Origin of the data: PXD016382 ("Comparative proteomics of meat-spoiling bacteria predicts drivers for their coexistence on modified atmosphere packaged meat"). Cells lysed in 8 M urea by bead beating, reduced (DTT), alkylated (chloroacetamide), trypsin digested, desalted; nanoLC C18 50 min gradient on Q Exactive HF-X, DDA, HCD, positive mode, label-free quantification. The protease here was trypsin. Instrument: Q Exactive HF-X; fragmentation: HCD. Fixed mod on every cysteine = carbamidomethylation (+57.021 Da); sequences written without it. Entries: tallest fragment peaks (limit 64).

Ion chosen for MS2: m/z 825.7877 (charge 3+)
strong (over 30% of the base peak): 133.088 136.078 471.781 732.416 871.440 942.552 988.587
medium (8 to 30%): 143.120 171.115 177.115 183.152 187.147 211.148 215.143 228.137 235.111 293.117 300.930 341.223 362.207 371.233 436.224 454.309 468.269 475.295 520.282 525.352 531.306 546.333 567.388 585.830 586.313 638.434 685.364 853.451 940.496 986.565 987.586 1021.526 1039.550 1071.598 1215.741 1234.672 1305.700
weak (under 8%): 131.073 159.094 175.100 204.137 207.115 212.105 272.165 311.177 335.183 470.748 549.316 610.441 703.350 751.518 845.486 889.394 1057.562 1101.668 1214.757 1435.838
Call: GLSAEQVSVSVLAYEPIWAIGTGK [99%]
Chemical formula: C113H179N27O35
Calculated monoisotopic mass: 2474.3057 Da
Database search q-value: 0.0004
Neutral mass: 2474.341 Da
Stretches of unproven order: G1-L2, S3-V7, S8-V11, P16-I17, G21-T22, G23-K24
Fragment ions: 136.078 immonium Y, 143.120 a2+, 159.094 immonium W, 171.115 b2+, 183.152 int(PI-CO), 204.137 y2+, 207.115 int(AY-CO), 211.148 int(PI), 228.137 int(QV), 235.111 int(AY), 272.165 int(LSA), 293.117 int(YE), 311.177 b4-H2O+, 362.207 y4+, 371.233 int(SVLA), 468.269 int(PIWA), 471.781 y9++, 475.295 y5+, 546.333 y6+, 685.364 b7+, 732.416 y7+, 853.451 b9-H2O+, 940.496 b10-H2O+, 942.552 y9+, 1039.550 b11-H2O+, 1057.562 b11+, 1071.598 y10+, 1234.672 y11+, 1305.700 y12+